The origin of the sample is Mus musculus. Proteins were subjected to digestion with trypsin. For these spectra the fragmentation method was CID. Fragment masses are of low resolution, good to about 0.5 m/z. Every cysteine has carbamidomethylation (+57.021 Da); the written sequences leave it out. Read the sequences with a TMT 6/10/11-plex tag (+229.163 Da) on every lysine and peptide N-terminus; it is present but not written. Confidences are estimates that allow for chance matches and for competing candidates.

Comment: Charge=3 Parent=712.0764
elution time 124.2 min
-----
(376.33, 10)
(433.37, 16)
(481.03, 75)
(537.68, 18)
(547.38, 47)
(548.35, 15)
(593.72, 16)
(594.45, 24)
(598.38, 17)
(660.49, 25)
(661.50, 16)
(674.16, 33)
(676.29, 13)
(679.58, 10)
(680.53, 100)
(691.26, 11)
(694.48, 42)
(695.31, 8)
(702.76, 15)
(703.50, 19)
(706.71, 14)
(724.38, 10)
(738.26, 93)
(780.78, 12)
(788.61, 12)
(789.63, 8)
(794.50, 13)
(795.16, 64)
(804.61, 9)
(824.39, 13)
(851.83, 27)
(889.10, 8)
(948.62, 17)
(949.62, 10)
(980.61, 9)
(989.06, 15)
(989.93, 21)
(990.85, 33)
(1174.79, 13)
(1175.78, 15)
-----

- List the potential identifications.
  EKEDLLCGAINGK
Confidence: 99%

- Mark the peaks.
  [(738.26, "b(9)++"), (481.03, "b(4)++"), (547.38, "y(3)"), (674.16, "b(7)++"), (851.83, "b(11)++"), (660.49, "y(4)"), (537.68, "b(5)++"), (948.62, "y(7)"), (433.37, "y(2)"), (702.76, "b(8)++"), (548.35, "y(3) isotope"), (1174.79, "y(9)"), (794.50, "b(10)++"), (788.61, "y(6)"), (376.33, "y(1)"), (949.62, "y(7) isotope")]

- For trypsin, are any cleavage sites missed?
  The chain stayed uncut after K2, which makes 1.

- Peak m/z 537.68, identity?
  What appears at m/z 537.68 is b(5)++, namely the first 5 residues (EKEDL), charge 2+.

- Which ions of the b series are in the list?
  b4, b5, b7, b8, b9, b10 and b11.

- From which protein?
  Cation-independent mannose-6-phosphate receptor (Igf2r, Q07113), residues 464 to 476.